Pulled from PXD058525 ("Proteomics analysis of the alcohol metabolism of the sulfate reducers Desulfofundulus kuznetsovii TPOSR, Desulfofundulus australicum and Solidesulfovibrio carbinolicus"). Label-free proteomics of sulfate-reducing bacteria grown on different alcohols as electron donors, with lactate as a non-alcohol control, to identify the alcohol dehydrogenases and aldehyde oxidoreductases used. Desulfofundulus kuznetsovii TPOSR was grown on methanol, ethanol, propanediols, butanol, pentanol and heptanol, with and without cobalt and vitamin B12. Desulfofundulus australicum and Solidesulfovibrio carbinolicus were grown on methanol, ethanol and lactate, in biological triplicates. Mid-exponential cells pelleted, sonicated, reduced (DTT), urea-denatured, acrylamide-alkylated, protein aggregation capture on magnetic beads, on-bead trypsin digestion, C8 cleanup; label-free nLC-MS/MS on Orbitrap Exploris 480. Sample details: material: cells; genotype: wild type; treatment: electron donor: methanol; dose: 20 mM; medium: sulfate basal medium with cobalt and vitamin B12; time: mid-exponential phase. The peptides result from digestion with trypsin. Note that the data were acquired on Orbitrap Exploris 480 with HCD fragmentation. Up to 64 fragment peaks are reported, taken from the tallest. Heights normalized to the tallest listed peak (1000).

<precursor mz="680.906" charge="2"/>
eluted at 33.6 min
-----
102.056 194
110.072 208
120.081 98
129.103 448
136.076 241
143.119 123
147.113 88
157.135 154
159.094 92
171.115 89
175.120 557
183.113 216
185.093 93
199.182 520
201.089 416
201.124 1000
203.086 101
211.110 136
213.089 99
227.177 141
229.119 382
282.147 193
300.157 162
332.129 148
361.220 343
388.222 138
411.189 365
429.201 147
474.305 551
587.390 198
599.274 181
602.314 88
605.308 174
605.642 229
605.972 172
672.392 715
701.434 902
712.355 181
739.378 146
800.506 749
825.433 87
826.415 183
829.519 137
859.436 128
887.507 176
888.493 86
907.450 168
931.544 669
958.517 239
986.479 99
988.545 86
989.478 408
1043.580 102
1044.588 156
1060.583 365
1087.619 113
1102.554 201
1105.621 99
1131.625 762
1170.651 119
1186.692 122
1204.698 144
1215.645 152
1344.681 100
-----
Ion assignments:
672.392 prec-NH3²⁺
175.120 y1
474.305 y4
102.056 immonium E
887.507 b7
1204.698 y10
829.519 y7
1186.692 b10
1087.619 b9
1105.621 y9
120.081 immonium F
988.545 b8
Match: RVFELLETVVR - secure, 99%
Formula: C62H105N17O17; Monoisotopic mass: 1359.7874 Da; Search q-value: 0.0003; Order not fixed by the main ion series: F3-E4, L5-E7
Further peaks fit a co-eluting peptide: LLPDGSLELIYSHDVGPSK [z=3] - y1 147.113, b2 227.177, y4 388.222, y6 602.314, y7 739.378, b8 825.433, y8 826.415, y9 989.478, y10 1102.554, y11 1215.645, y12 1344.681